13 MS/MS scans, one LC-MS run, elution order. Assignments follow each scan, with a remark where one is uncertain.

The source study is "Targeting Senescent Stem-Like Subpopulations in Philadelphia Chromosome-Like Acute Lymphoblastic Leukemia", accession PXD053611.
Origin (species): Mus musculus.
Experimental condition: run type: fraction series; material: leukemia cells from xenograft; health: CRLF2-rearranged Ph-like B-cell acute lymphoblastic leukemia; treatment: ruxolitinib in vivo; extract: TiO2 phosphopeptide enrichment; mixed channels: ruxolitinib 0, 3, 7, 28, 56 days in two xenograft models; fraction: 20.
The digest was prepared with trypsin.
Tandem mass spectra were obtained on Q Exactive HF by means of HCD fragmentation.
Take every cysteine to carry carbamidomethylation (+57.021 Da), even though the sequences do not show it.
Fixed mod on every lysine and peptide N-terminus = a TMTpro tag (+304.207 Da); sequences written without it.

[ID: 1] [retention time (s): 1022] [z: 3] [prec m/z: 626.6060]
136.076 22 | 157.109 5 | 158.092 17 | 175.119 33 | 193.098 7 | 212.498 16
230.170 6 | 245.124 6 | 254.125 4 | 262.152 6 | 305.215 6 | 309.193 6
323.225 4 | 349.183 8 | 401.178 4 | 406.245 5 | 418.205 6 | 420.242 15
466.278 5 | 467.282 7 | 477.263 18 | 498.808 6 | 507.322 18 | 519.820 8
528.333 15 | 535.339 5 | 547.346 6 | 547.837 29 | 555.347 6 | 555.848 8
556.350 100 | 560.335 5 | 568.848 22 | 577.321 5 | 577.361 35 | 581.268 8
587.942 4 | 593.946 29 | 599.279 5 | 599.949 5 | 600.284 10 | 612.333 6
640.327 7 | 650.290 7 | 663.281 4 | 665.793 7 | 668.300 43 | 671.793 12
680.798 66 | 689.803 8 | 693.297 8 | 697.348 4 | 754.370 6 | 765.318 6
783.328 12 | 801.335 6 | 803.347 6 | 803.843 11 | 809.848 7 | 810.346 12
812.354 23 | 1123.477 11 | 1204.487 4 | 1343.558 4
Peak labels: 175.119: y(1); 262.152: y(2); 349.183: y(3); 420.242: b(1); 477.263: b(2); 640.327: b(3); 697.348: b(4); 754.370: b(5); 600.284: b(9)^2; 765.318: b(11)^2; 157.109: y(1)-18; 158.092: y(1)-17; 245.124: y(2)-17; 418.205: y(4)-98; 581.268: y(5)-98; 668.300: y(6)-98; 783.328: y(7)-98; 680.798: y(13)-98^2; 612.333: a(3); 593.946: precursor-98^3; 136.076: Imm-Y; 305.215: intact tag
Peptide matches:
#1 DGYGGSRDSYS(+79.97)SSR	0.80
#2 DGYGGSRDS(+79.97)YSSSR	0.10
#3 DGYGGSRDSYSS(+79.97)SR	0.05
Same sequence; the site is what is uncertain.
Neutral mass: 1876.796 Da

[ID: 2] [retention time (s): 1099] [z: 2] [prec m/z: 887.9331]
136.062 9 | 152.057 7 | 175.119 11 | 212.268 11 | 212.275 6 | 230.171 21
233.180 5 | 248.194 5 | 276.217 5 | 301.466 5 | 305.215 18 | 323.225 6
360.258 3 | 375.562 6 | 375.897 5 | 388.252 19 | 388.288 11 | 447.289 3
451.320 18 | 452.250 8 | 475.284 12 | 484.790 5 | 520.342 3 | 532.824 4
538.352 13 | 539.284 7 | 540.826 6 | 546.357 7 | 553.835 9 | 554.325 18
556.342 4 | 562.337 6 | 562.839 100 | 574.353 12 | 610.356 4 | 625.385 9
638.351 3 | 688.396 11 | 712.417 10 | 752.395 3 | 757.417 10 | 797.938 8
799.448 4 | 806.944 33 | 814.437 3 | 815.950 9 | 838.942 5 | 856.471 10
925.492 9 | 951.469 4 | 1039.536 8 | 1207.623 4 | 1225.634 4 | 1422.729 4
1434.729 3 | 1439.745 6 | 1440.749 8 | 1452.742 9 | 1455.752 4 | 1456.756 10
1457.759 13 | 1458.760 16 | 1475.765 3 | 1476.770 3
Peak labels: 451.320: y(1); 538.352: y(2); 625.385: y(3); 712.417: y(4); 799.448: y(5); 856.471: y(6); 452.250: b(1); 539.284: b(2); 638.351: b(3); 752.395: b(4); 520.342: y(2)-18; 925.492: y(7)-98; 1039.536: y(8)-98; 1225.634: y(10)-98; 475.284: b(2)-64; 574.353: b(3)-64; 688.396: b(4)-64; 610.356: a(3); 838.942: precursor-98^2; 305.215: intact tag
Peptide matches:
#1 M(+15.99)SVNS(+79.97)GSSSSK	0.99
Theoretical neutral mass: 1773.8465 Da | Precursor error: +2.9 ppm | Explained intensity: 28% | Cleavages seen: 10 of 10 | Neutral mass: 1773.852 Da

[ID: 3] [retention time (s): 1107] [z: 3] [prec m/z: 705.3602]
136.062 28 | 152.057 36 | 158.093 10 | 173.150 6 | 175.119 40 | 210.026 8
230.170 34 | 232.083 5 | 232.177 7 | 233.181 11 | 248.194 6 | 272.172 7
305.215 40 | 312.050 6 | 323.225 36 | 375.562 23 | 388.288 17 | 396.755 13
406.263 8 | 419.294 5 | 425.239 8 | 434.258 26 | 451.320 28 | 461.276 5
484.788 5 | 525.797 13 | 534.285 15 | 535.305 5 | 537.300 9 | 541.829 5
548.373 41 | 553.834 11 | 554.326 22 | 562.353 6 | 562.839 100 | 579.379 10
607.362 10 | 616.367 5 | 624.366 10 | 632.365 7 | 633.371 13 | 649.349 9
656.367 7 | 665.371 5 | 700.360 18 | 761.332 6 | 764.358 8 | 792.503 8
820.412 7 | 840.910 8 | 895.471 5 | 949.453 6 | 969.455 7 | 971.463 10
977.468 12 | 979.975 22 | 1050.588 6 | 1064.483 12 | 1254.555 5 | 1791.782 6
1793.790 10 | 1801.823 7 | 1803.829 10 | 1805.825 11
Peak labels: 451.320: y(1); 579.379: y(2); 792.503: y(4); 396.755: y(4)^2; 461.276: y(5)^2; 1050.588: y(6); 525.797: y(6)^2; 840.910: y(12)^2; 434.258: b(1); 535.305: b(2); 649.349: b(3); 820.412: b(5); 949.453: b(6); 1064.483: b(7); 562.353: y(2)-17; 406.263: a(1); 305.215: intact tag
Peptide matches:
#1 ETNGNEDEEGRQK	0.99
Theoretical neutral mass: 2113.0533 Da | Precursor error: +2.6 ppm | Explained intensity: 23% | Cleavages seen: 10 of 12 | Neutral mass: 2113.059 Da

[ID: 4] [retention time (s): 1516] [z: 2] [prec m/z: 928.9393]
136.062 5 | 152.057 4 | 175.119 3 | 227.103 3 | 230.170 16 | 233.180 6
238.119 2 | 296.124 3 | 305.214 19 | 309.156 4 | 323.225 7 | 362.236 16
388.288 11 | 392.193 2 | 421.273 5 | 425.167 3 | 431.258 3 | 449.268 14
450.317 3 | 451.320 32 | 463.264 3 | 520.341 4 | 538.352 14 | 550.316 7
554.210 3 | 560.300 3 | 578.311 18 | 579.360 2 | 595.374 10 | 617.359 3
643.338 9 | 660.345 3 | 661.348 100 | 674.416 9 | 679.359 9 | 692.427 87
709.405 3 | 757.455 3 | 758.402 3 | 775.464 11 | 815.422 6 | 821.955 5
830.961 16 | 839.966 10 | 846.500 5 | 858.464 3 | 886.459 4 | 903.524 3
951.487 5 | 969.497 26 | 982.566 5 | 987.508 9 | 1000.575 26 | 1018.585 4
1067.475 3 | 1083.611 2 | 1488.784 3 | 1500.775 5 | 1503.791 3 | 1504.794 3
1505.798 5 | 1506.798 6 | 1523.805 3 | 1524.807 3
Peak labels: 451.320: y(1); 538.352: y(2); 595.374: y(3); 692.427: y(4); 362.236: b(1); 449.268: b(2); 578.311: b(3); 520.341: y(2)-18; 674.416: y(4)-18; 775.464: y(5)-98; 846.500: y(6)-98; 903.524: y(7)-98; 1000.575: y(8)-98; 431.258: b(2)-18; 560.300: b(3)-18; 661.348: b(4)-98; 758.402: b(5)-98; 815.422: b(6)-98; 886.459: b(7)-98; 1067.475: b(8)-98; 421.273: a(2); 550.316: a(3); 305.214: intact tag
Peptide matches:
#1 GSET(+79.97)PGAT(+79.97)PGSK	0.99
Theoretical neutral mass: 1855.8615 Da | Precursor error: +1.4 ppm | Explained intensity: 64% | Cleavages seen: 7 of 11 | Neutral mass: 1855.864 Da

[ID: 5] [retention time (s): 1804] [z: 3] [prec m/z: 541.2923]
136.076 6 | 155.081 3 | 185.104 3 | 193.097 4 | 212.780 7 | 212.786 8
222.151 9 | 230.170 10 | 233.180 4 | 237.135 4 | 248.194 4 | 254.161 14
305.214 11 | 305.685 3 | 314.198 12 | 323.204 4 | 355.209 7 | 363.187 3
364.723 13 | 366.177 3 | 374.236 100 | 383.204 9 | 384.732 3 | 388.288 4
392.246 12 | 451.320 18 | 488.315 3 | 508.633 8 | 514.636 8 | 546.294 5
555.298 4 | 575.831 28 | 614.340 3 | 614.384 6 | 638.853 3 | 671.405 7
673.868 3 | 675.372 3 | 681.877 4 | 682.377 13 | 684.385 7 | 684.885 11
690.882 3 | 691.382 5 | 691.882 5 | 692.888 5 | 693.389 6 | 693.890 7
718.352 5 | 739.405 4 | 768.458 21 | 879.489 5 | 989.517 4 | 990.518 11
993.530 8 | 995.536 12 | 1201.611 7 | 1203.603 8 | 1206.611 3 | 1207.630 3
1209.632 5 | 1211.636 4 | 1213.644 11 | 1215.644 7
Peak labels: 451.320: y(1); 614.384: y(2); 671.405: y(3); 768.458: y(4); 384.732: y(4)^2; 575.831: y(7)^2; 363.187: b(3)^2; 879.489: y(5)-18; 314.198: b(3)-98^2; 508.633: precursor-98^3; 383.204: int(PRE); 136.076: Imm-Y; 305.214: intact tag
Peptide matches:
#1 S(+79.97)PREPGYK	0.99
Theoretical neutral mass: 1620.8522 Da | Precursor error: +1.8 ppm | Explained intensity: 25% | Cleavages seen: 6 of 7 | Neutral mass: 1620.855 Da

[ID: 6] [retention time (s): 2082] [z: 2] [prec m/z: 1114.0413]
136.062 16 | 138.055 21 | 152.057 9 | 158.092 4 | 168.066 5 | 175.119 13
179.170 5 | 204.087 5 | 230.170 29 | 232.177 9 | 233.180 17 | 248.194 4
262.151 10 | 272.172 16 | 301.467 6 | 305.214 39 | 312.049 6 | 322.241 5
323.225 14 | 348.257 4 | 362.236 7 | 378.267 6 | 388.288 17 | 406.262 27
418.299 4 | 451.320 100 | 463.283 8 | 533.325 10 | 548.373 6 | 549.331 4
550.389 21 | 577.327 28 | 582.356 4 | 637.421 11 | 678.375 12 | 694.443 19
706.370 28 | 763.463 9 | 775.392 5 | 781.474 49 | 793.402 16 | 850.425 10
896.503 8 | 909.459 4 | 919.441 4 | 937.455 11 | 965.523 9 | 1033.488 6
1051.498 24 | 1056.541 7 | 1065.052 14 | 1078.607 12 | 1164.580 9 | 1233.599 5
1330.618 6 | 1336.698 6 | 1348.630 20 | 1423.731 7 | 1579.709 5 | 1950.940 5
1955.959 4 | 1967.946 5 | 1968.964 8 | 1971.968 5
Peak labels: 451.320: y(1); 550.389: y(2); 637.421: y(3); 694.443: y(4); 781.474: y(5); 896.503: y(6); 406.262: b(1); 463.283: b(2); 577.327: b(3); 706.370: b(4); 793.402: b(5); 850.425: b(6); 937.455: b(7); 1051.498: b(8); 1164.580: b(9); 763.463: y(5)-18; 965.523: y(7)-98; 1078.607: y(8)-98; 1336.698: y(11)-98; 1423.731: y(12)-98; 775.392: b(5)-18; 919.441: b(7)-18; 1033.488: b(8)-18; 1233.599: b(10)-98; 1348.630: b(11)-98; 1579.709: b(14)-98; 378.267: a(1); 549.331: a(3); 678.375: a(4); 909.459: a(7); 1065.052: precursor-98^2; 305.214: intact tag
Peptide matches:
#1 TGNESGSNLS(+79.97)DSGSVK	0.99
Theoretical neutral mass: 2226.0662 Da | Precursor error: +0.8 ppm | Explained intensity: 65% | Cleavages seen: 15 of 15 | Neutral mass: 2226.068 Da

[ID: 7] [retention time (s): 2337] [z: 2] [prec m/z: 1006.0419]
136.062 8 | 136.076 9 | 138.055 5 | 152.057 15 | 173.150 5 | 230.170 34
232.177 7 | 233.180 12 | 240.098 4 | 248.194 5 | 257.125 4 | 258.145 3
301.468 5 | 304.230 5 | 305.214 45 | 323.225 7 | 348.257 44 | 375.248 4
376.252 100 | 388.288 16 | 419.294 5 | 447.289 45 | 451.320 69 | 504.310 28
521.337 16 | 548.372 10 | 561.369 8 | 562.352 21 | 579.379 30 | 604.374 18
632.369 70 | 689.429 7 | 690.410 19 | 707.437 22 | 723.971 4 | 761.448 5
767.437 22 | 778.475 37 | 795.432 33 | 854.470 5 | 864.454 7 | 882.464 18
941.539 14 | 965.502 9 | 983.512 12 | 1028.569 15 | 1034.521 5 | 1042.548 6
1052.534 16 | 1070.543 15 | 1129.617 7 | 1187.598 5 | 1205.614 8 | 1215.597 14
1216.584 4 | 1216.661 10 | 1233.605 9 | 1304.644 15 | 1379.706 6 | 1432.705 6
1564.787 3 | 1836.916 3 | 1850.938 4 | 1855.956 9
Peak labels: 451.320: y(1); 579.379: y(2); 707.437: y(3); 778.475: y(4); 941.539: y(5); 1028.569: y(6); 1129.617: y(7); 1379.706: y(9); 1564.787: y(11); 376.252: b(1); 447.289: b(2); 504.310: b(3); 632.369: b(4); 795.432: b(5); 882.464: b(6); 983.512: b(7); 1070.543: b(8); 1233.605: b(9); 1304.644: b(10); 1432.705: b(11); 561.369: y(2)-18; 562.352: y(2)-17; 689.429: y(3)-18; 690.410: y(3)-17; 761.448: y(4)-17; 864.454: b(6)-18; 965.502: b(7)-18; 1052.534: b(8)-18; 1215.597: b(9)-18; 1216.584: b(9)-17; 348.257: a(1); 419.294: a(2); 604.374: a(4); 767.437: a(5); 854.470: a(6); 1042.548: a(8); 1205.614: a(9); 257.125: int(QQ); 136.076: Imm-Y; 305.214: intact tag
Peptide matches:
#1 AAGQYSTSYAQQK	0.99
Theoretical neutral mass: 2010.0667 Da | Precursor error: +1.2 ppm | Explained intensity: 81% | Cleavages seen: 12 of 12 | Neutral mass: 2010.069 Da

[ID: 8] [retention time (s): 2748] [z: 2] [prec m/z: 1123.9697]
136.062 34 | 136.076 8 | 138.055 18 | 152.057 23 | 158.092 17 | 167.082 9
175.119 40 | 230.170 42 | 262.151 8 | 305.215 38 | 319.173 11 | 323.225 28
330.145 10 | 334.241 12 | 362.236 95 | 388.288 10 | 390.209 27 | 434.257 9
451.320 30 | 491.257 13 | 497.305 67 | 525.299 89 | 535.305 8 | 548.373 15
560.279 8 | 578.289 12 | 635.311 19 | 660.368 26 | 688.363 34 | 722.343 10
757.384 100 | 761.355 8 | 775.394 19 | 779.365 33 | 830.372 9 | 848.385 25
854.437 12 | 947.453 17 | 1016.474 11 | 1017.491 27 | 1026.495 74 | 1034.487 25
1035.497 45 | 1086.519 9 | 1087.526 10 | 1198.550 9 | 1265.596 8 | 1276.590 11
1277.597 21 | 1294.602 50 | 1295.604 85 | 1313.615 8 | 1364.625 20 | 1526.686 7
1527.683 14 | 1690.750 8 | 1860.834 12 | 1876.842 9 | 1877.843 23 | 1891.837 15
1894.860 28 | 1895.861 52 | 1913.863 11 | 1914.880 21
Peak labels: 175.119: y(1); 262.151: y(2); 319.173: y(3); 390.209: y(4); 491.257: y(5); 578.289: y(6); 635.311: y(7); 722.343: y(8); 779.365: y(9); 362.236: b(1); 525.299: b(2); 688.363: b(3); 158.092: y(1)-17; 560.279: y(6)-18; 761.355: y(9)-18; 848.385: y(10)-98; 947.453: y(11)-98; 1034.487: y(12)-98; 1294.602: y(14)-98; 757.384: b(4)-98; 854.437: b(5)-98; 1017.491: b(6)-98; 334.241: a(1); 497.305: a(2); 660.368: a(3); 136.076: Imm-Y; 305.215: intact tag
Peptide matches:
#1 GYYS(+79.97)PYSVS(+79.97)GSGSTAGSR	0.95
Theoretical neutral mass: 2245.9255 Da | Precursor error: -0.3 ppm | Explained intensity: 52% | Cleavages seen: 12 of 17 | Neutral mass: 2245.925 Da

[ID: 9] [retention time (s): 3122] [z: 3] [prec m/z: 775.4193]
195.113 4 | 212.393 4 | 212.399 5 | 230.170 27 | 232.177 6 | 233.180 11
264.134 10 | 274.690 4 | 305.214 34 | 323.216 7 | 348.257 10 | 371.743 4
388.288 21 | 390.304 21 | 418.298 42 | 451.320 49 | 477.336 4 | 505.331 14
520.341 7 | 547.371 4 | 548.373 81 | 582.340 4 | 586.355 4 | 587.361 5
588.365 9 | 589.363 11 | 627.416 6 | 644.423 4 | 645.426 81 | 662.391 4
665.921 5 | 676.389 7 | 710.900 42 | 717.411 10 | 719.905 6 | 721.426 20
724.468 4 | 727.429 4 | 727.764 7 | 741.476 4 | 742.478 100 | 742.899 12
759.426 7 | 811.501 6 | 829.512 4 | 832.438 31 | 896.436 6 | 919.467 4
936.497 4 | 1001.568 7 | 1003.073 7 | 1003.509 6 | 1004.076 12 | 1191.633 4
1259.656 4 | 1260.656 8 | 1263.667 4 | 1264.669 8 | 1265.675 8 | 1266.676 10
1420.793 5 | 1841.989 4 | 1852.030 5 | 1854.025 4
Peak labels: 451.320: y(1); 548.373: y(2); 274.690: y(2)^2; 645.426: y(3); 323.216: y(3)^2; 742.478: y(4); 371.743: y(4)^2; 829.512: y(5); 418.298: b(1); 505.331: b(2); 896.436: b(5); 627.416: y(3)-18; 724.468: y(4)-18; 811.501: y(5)-18; 665.921: y(7)-98^2; 588.365: b(3)-64; 717.411: b(4)-64; 832.438: b(5)-64; 742.899: b(8)-98^2; 390.304: a(1); 477.336: a(2); 195.113: int(PP); 520.341: int(KS); 305.214: intact tag
Peptide matches:
#1 LSM(+15.99)EDS(+79.97)KSPPPK	0.55
#2 LSM(+15.99)EDSKS(+79.97)PPPK	0.40
Same sequence; the site is what is uncertain.
Neutral mass: 2323.236 Da

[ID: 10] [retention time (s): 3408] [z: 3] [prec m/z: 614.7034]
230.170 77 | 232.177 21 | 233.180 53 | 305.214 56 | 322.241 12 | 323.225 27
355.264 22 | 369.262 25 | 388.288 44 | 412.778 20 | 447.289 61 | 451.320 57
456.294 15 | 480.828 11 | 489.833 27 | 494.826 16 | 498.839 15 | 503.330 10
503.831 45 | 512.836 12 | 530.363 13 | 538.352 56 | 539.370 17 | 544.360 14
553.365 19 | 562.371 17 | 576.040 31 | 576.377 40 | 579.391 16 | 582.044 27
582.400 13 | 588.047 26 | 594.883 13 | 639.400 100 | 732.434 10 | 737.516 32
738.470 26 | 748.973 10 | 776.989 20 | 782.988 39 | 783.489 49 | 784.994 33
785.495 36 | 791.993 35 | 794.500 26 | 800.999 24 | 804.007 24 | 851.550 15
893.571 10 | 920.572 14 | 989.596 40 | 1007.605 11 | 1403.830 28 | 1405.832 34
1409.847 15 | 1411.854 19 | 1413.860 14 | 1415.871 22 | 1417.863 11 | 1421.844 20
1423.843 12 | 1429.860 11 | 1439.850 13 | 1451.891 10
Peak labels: 451.320: y(1); 538.352: y(2); 639.400: y(3); 738.470: y(4); 851.550: y(5); 737.516: b(1); 369.262: b(1)^2; 412.778: b(2)^2; 920.572: y(6)-98; 1007.605: y(7)-98; 893.571: b(3)-98; 447.289: b(3)-98^2; 503.831: b(4)-98^2; 553.365: b(5)-98^2; 582.044: precursor-98^3; 305.214: intact tag
Peptide matches:
#1 KSS(+79.97)LVTSK	0.98
Theoretical neutral mass: 1841.0845 Da | Precursor error: +2.1 ppm | Explained intensity: 34% | Cleavages seen: 7 of 7 | Neutral mass: 1841.088 Da

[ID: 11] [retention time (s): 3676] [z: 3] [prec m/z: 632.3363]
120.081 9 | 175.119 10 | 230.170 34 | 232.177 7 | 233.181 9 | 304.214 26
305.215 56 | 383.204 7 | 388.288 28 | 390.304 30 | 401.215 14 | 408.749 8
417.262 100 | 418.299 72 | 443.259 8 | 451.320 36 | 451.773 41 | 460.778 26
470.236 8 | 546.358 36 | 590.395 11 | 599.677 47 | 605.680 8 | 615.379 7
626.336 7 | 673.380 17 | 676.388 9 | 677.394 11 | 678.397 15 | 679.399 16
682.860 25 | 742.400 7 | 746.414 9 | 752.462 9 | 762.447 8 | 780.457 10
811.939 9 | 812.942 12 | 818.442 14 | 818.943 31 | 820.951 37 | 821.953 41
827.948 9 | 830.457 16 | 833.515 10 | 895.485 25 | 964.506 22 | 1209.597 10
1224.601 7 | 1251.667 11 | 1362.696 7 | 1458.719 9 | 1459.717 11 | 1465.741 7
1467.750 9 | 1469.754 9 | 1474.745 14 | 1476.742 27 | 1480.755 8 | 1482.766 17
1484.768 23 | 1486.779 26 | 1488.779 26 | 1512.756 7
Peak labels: 451.320: y(1); 304.214: y(2)^2; 833.515: y(4); 417.262: y(4)^2; 418.299: b(1); 546.358: b(2); 780.457: b(4); 895.485: b(5); 590.395: y(2)-17; 408.749: y(4)-17^2; 451.773: y(5)-98^2; 1251.667: y(8)-98; 615.379: b(3)-18; 762.447: b(4)-18; 964.506: b(6)-98; 390.304: a(1); 752.462: a(4); 599.677: precursor-98^3; 626.336: precursor-18^3; 383.204: int(PER); 120.081: Imm-F; 305.215: intact tag
Peptide matches:
#1 LQSFDS(+79.97)PERK	0.99
Theoretical neutral mass: 1893.9847 Da | Precursor error: +1.3 ppm | Explained intensity: 48% | Cleavages seen: 7 of 9 | Neutral mass: 1893.987 Da

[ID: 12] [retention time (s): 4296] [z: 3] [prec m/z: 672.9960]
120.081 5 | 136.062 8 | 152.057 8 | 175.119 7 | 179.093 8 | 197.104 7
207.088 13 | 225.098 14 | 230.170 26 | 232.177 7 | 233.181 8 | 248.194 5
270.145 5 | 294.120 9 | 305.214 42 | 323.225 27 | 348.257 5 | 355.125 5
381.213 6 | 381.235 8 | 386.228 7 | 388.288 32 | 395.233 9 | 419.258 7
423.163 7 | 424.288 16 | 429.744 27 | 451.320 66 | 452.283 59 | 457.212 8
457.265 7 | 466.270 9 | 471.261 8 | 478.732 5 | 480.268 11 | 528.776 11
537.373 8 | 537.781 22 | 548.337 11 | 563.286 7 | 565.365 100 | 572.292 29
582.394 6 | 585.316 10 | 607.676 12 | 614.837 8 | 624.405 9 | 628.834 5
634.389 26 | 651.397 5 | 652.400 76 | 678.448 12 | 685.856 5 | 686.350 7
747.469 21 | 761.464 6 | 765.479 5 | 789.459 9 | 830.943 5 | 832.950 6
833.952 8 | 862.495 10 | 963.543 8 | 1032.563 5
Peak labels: 451.320: y(1); 678.448: y(3); 452.283: b(1); 565.365: b(2); 652.400: b(3); 789.459: b(4); 395.233: b(4)^2; 478.732: b(5)^2; 548.337: y(2)-17; 747.469: y(4)-98; 862.495: y(5)-98; 963.543: y(6)-98; 634.389: b(3)-18; 386.228: b(4)-18^2; 429.744: b(5)-98^2; 480.268: b(6)-98^2; 537.781: b(7)-98^2; 424.288: a(1); 537.373: a(2); 624.405: a(3); 761.464: a(4); 197.104: int(SH-28); 207.088: int(SH-18); 225.098: int(SH); 120.081: Imm-F; 305.214: intact tag
Peptide matches:
#1 FLSHS(+79.97)TDS(+79.97)LNK	0.98
Theoretical neutral mass: 2015.9616 Da | Precursor error: +2.3 ppm | Explained intensity: 63% | Cleavages seen: 7 of 10 | Neutral mass: 2015.966 Da

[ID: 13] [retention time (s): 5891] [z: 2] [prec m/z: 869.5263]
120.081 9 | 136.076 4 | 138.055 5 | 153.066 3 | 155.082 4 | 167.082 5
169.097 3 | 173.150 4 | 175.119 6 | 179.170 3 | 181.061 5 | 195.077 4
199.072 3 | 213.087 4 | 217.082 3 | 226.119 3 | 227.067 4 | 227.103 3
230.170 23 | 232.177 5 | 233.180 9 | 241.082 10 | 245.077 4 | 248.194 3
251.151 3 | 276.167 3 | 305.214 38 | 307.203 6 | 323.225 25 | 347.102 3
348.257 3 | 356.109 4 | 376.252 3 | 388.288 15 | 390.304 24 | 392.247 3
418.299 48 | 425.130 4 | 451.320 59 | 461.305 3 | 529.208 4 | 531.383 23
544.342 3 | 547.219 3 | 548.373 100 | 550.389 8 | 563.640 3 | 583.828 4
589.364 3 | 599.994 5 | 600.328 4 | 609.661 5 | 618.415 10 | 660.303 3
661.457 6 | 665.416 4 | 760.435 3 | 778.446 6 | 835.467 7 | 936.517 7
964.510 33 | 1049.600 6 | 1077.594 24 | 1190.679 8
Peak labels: 451.320: y(1); 548.373: y(2); 661.457: y(3); 418.299: b(1); 531.383: b(2); 618.415: b(3); 778.446: b(4); 835.467: b(5); 964.510: b(6); 1077.594: b(7); 1190.679: b(8); 760.435: b(4)-18; 390.304: a(1); 936.517: a(6); 1049.600: a(7); 347.102: int(CGE); 305.214: intact tag
Peptide matches:
#1 ILSCGELIPK	0.99
Theoretical neutral mass: 1737.0356 Da | Precursor error: +1.4 ppm | Explained intensity: 62% | Cleavages seen: 9 of 9 | Neutral mass: 1737.038 Da